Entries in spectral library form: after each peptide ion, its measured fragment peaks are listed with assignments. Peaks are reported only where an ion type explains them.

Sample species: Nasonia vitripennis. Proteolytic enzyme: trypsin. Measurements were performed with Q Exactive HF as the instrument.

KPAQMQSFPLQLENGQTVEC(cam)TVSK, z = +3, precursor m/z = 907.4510
234.144, 26 y2
243.133, 22 int(LE)
333.211, 13 y3
339.202, 48 int(PLQ)
594.289, 26 y5
628.824, 16 b11++
723.333, 53 y6
771.377, 15 b7
822.400, 33 y7
900.440, 16 b8-H2O
901.427, 13 b8-NH3
918.448, 100 b8
923.448, 56 y8
1108.526, 44 y10
1128.583, 46 b10
1205.551, 14 y11-NH3
1222.570, 49 y11
1256.638, 42 b11
1334.593, 21 y12-NH3
1351.616, 40 y12
1464.704, 24 y13
Chance of being right: 99%

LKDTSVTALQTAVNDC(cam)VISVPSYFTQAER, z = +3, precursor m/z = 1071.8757
375.197, 1 y3
390.105, 1 int(NDC(cam))
489.174, 2 int(VNDC(cam))
549.763, 7 y9++
604.302, 2 y5
626.346, 1 b6-H2O
644.361, 3 b6
745.406, 2 b7
751.372, 4 y6
779.401, 2 b15++
798.426, 1 b8-H2O
816.445, 4 b8
911.509, 1 b9-H2O
914.438, 4 y7
929.527, 5 b9
1001.468, 5 y8
1057.589, 4 b10
1080.513, 1 y9-H2O
1081.495, 2 y9-NH3
1098.518, 100 y9
1158.631, 2 b11
1197.586, 9 y10
1229.671, 3 b12
1284.620, 25 y11
1328.738, 4 b13
1397.704, 15 y12
1496.776, 3 y13
1557.799, 2 b15
1656.807, 1 y14
Chance of being right: 99%